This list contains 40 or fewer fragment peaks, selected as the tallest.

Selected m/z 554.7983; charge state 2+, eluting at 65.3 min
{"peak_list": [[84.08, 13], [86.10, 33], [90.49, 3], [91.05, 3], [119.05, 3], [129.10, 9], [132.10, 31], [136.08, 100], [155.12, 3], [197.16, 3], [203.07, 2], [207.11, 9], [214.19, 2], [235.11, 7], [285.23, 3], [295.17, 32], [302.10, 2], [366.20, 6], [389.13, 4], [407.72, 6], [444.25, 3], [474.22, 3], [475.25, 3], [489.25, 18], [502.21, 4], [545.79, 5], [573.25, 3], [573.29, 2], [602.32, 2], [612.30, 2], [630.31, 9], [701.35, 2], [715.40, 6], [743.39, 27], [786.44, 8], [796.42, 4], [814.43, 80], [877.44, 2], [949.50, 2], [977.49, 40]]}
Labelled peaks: 132.10 (y1) | 295.17 (y2) | 366.20 (y3) | 444.25 (b4) | 573.29 (b5) | 630.31 (b6) | 743.39 (b7) | 814.43 (b8) | 407.72 (b8^2) | 977.49 (b9) | 489.25 (b9^2) | 612.30 (b6-H2O) | 796.42 (b8-H2O) | 214.19 (a2) | 602.32 (a6) | 715.40 (a7) | 786.44 (a8) | 949.50 (a9) | 545.79 (p-H2O^2) | 203.07 (SD internal) | 207.11 (AY-CO internal) | 235.11 (AY internal) | 302.10 (DEG internal) | 389.13 (SDEG internal) | 84.08 (imm(K-NH3)) | 86.10 (imm(L/I)) | 136.08 (imm(Y))
Peptide: KISDEGIAYL (near certain, 99%)
Elemental formula: C50H81N11O17 | Theoretical neutral mass: 1107.5812 Da | Precursor mass error: +0.8 ppm | Explained intensity: 91% | Backbone bonds with an ion: 6 of 9 | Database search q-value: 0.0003 | Source protein: Replication factor C subunit 4 (RFC4, P35249) | Location: 221-230 | Taxon: Homo sapiens | Observed mass: 1107.582 Da | Residues whose order the peaks leave open: K1-D4

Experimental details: The sample derives from Homo sapiens. Recorded for this sample: run type: fraction series; strain: SK-N-MC expressing HLA-A*02:01; material: cells; health: Ewing sarcoma; treatment: interferon gamma; dose: 100 IU/mL; time: 24 h; extract: HLA class I peptides (bb7.2 immunoprecipitation); fraction: 2. No protease was added before measurement. Spectra from Orbitrap Fusion, fragmentation method HCD.